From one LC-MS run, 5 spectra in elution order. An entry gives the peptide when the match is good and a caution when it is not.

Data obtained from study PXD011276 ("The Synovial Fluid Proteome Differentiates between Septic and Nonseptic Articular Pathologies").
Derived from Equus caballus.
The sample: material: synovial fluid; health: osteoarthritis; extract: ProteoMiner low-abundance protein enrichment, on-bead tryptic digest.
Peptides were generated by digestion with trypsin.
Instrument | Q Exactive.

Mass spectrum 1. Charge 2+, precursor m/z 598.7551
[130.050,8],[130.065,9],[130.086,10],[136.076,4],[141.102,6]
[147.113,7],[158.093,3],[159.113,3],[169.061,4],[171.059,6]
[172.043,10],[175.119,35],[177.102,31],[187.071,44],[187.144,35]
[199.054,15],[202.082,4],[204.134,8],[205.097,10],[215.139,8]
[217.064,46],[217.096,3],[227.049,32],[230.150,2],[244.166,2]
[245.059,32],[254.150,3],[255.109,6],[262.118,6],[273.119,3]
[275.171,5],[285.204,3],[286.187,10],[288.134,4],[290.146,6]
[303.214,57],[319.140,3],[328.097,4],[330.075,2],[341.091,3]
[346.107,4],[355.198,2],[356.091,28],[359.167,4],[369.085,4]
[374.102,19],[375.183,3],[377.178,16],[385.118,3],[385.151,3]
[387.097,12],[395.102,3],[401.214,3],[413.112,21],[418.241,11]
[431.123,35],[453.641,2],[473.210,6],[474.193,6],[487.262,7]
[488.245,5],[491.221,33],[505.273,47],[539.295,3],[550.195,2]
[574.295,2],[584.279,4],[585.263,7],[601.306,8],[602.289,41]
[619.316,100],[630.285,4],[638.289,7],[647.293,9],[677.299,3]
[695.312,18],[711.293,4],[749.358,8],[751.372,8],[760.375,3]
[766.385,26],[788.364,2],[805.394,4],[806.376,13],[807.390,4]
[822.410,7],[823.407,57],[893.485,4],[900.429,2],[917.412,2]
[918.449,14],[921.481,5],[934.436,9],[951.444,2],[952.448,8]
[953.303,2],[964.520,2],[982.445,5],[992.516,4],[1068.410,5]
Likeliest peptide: C(pyrocam)TEGFNSDRK
Chance of being right: 75%
Neutral mass: 1195.496 Da
Fragment assignments: 130.086 y1-17, 147.113 y1, 169.061 int. EG-18, 177.102 int. GF-28, 187.071 int. EG, 202.082 int. NS, 205.097 int. GF, 217.064 a2, 227.049 b2-18, 245.059 b2, 262.118 int. FN, 285.204 y2-18, 286.187 y2-17, 303.214 y2, 319.140 int. GFN, 346.107 a3, 356.091 b3-18, 359.167 int. SDR, 374.102 b3, 375.183 y6-17^2, 401.214 y3-17, 413.112 b4-18, 418.241 y3, 431.123 b4, 473.210 int. NSDR, 487.262 y4-18, 488.245 y4-17, 505.273 y4, 601.306 y5-18, 602.289 y5-17, 619.316 y5, 749.358 y6-17, 766.385 y6, 805.394 y7-18, 806.376 y7-17, 823.407 y7, 934.436 y8-18, 952.448 y8

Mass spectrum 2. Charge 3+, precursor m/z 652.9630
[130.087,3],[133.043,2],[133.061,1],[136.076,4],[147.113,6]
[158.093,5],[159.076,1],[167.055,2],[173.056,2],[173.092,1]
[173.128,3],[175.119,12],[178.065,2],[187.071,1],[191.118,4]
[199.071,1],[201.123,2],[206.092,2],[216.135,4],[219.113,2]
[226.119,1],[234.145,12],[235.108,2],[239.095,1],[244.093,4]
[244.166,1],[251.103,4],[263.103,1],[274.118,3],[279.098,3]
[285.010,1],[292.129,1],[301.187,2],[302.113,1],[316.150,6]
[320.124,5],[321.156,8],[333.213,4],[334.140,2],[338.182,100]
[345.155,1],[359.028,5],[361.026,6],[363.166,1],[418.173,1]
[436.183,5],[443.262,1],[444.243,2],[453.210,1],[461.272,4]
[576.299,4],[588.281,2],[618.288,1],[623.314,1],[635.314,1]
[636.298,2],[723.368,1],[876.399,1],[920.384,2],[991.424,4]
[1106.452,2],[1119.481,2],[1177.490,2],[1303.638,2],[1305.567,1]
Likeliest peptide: GDFADAGNRDNTFN(deam)QVSK
Chance of being right: 90%
Matched intensity: 18%
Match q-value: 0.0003
Protein: Fibrinogen alpha chain (FGA, A0A3Q2HTG2)
Neutral mass: 1955.867 Da
Order not fixed by the main ion series: G1-D2, A4-T12
Fragment assignments: 130.087 y1-17, 147.113 y1, 173.056 b2, 216.135 y2-18, 234.145 y2, 292.129 a3, 302.113 b3-18, 320.124 b3, 333.213 y3, 443.262 y4-18, 444.243 y4-17, 461.272 y4, 576.299 y5, 723.368 y6

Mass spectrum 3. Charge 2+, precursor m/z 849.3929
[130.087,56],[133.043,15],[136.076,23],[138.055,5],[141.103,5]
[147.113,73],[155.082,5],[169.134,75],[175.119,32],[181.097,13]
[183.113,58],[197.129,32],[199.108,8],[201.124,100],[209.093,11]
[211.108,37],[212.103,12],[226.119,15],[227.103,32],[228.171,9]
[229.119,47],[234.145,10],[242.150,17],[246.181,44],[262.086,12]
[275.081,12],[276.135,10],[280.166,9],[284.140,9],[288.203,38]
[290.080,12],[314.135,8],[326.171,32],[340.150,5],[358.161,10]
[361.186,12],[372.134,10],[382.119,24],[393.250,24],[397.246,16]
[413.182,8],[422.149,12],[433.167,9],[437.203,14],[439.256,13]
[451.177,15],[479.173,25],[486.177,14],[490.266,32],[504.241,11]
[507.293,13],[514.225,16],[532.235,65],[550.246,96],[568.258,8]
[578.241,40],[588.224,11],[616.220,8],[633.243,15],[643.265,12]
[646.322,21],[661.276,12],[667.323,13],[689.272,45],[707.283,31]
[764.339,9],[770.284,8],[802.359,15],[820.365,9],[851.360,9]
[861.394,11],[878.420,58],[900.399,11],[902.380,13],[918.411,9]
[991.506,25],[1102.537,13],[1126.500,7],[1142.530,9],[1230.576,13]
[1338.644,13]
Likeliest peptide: EVEPVELPNC(cam)NFVK, carrying an aluminium ion in place of three protons (+23.958 Da) at an undetermined site
Chance of being right: 90%
Protein: Paraoxonase (PON1, F7DTV1)
Neutral mass: 1696.771 Da
Fragment assignments: 130.087 y1-17, 133.043 C(cam) immonium, 147.113 y1, 169.134 int. PV-28, 197.129 int. PV, 201.124 a2, 211.108 b2-18, 212.103 int. PN, 228.171 y2-18, 229.119 b2, 246.181 y2, 275.081 int. NC(cam), 326.171 int. PVE, 361.186 int. NFV, 372.134 int. PNC(cam), 382.119 b3, 393.250 y3, 422.149 int. C(cam)NF, 439.256 int. PVEL, 451.177 a4, 479.173 b4, 486.177 int. PNC(cam)N, 490.266 y4-17, 507.293 y4, 550.246 a5, 578.241 b5, 633.243 int. PNC(cam)NF, 667.323 y5, 689.272 b6-18, 707.283 b6, 764.339 y6-17, 802.359 b7-18, 820.365 b7, 861.394 y7-17, 878.420 y7, 991.506 y8, 1102.537 y9-18

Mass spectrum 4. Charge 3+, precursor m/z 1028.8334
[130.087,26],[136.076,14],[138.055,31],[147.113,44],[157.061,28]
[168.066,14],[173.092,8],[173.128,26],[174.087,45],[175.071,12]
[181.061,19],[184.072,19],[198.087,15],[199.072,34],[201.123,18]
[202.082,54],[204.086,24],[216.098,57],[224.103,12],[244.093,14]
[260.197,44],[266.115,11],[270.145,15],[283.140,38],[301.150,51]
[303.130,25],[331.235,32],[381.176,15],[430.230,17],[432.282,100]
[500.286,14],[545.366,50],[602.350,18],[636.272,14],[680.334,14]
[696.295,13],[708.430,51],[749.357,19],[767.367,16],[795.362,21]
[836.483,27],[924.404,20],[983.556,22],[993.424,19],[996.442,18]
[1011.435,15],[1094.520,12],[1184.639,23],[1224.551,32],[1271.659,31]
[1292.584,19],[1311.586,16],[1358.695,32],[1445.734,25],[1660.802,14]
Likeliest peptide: NSVNELSHN(deam)VESISQSSSSNFQYITALK
Chance of being right: 50%
Next best: NSVN(deam)ELSHNVESISQSSSSNFQYITALK, 40%
Too few site-determining ions to place the modification firmly.
Protein: Fibrinogen beta chain (FGB, F6PH38)
Neutral mass: 3083.478 Da
Fragment assignments (top candidate): 130.087 y1-17, 136.076 Y immonium, 147.113 y1, 157.061 int. SS-18, 173.092 int. TA, 173.128 int. LS-28, 174.087 a2, 175.071 int. SS, 184.072 b2-18, 198.087 int. SQ-18, 201.123 int. LS, 202.082 b2, 216.098 int. SQ, 244.093 int. NE, 260.197 y2, 283.140 b3-18, 301.150 b3, 303.130 int. SQS, 331.235 y3, 432.282 y4, 545.366 y5, 708.430 y6, 836.483 y7, 983.556 y8, 996.442 b9, 1184.639 y10, 1224.551 b11, 1271.659 y11, 1311.586 b12, 1358.695 y12, 1445.734 y13

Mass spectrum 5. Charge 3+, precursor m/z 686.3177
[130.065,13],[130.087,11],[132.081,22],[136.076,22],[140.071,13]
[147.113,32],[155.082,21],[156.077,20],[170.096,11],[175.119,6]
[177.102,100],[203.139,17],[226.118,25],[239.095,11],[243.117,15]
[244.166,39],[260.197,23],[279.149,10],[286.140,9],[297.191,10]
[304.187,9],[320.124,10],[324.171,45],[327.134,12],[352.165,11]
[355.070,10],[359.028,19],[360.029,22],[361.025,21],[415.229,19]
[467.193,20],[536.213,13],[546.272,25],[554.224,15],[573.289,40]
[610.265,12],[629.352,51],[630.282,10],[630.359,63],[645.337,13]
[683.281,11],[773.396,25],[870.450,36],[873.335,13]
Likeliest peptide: (cam)-FFDSFGDLSNPGAVMGNPK
Chance of being right: 70%
Neutral mass: 2055.931 Da
Fragment assignments: 130.087 y1-17, 147.113 y1, 155.082 int. PG, 177.102 a1, 226.118 int. PGA, 244.166 y2, 286.140 int. GDL, 320.124 int. FGD, 324.171 a2, 352.165 b2, 415.229 y4, 467.193 b3, 536.213 b4-18, 546.272 y5, 554.224 b4, 645.337 y6, 683.281 b5-18, 773.396 y8, 870.450 y9, 873.335 b7